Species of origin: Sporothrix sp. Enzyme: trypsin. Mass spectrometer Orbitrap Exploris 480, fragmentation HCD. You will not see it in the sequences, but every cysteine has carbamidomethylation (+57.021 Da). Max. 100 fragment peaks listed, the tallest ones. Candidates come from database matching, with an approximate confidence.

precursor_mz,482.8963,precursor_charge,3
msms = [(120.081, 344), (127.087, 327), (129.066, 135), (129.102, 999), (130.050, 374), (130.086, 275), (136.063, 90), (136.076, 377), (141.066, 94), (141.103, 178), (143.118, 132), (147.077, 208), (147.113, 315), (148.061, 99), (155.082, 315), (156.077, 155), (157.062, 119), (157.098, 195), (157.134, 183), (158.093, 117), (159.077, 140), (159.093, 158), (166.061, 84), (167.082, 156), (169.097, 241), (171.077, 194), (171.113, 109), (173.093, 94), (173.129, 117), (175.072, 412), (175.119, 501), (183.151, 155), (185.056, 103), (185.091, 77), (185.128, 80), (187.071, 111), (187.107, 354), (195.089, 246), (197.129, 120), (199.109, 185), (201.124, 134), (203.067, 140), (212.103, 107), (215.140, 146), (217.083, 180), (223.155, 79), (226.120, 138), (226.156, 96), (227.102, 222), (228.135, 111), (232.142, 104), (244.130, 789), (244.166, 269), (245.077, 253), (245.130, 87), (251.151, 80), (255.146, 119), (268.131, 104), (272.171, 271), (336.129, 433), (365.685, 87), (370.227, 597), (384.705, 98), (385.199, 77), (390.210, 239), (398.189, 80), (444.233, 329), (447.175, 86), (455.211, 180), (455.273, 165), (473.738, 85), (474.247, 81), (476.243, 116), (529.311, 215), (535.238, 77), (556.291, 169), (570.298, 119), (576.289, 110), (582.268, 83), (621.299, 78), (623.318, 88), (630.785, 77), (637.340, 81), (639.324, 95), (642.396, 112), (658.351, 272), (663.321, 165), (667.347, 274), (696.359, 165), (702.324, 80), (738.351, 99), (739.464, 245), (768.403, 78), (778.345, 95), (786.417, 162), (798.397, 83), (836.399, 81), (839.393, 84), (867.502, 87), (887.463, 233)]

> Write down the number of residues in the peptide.
The peptide is 12 residues long.

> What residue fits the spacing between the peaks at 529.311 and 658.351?
The gap is 129.040, which matches glutamate (E), residue mass 129.043.

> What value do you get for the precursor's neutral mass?
Using (m/z − 1.00728) × 3, the mass is 1445.667 Da.

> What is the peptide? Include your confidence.
DSDELTQEEKPR (prob. 99%)

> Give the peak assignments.
175.119 = y(1); 175.072 = a(2); 444.233 = y(7)²⁺; 658.351 = y(5); 272.171 = y(2); 887.463 = y(7); 529.311 = y(4); 556.291 = y(9)-H2O²⁺; 786.417 = y(6); 203.067 = b(2); 255.146 = y(2)-NH3; 158.093 = y(1)-NH3; 185.056 = b(2)-H2O; 384.705 = y(6)-H2O²⁺; 768.403 = y(6)-H2O; 385.199 = y(6)-NH3²⁺

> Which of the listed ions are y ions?
y1, y2, y4, y5, y6 and y7.

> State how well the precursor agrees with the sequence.
The deviation from the calculated m/z of 482.8951 is +2.5 ppm.